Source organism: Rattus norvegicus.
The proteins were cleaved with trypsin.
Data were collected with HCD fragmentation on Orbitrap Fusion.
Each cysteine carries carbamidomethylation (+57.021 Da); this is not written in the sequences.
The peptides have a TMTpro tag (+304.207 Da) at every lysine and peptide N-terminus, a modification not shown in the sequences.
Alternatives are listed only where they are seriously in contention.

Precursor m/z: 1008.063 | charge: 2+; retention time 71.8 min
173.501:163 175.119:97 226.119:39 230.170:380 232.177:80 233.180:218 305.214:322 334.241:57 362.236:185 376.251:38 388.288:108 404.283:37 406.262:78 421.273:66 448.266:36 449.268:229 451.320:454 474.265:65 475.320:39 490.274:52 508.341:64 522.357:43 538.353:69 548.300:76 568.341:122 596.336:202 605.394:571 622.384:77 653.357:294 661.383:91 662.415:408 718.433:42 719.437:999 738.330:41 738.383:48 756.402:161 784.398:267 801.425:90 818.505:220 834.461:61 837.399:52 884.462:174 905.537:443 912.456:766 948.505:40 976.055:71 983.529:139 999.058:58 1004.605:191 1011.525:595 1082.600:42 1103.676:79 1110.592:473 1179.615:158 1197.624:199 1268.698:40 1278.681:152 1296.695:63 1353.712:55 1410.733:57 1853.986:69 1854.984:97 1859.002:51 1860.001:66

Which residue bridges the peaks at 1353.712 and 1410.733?
A gap of 57.021 fits glycine (G), residue mass 57.021.

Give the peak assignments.
451.32 → y1 +K
508.34 → y2 +G
605.39 → y3 +P
662.42 → y4 +G
719.44 → y5 +G
818.51 → y6 +V
905.54 → y7 +S
1004.61 → y8 +V
1103.68 → y9 +V
362.24 → b1 +G
449.27 → b2 +S
596.34 → b3 +F
653.36 → b4 +G
784.40 → b5 +M
912.46 → b6 +Q
1011.53 → b7 +V
1110.59 → b8 +V
1197.62 → b9 +S
1296.70 → b10 +V
1353.71 → b11 +G
1410.73 → b12 +G
1179.62 → b9-H2O
1278.68 → b10-H2O
334.24 → a1
421.27 → a2
568.34 → a3
756.40 → a5
884.46 → a6
983.53 → a7
1082.60 → a8
1268.70 → a10
999.06 → prec-H2O++
305.21 → whole tag

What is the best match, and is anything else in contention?
GSFGMQVVSVGGPGK, 99%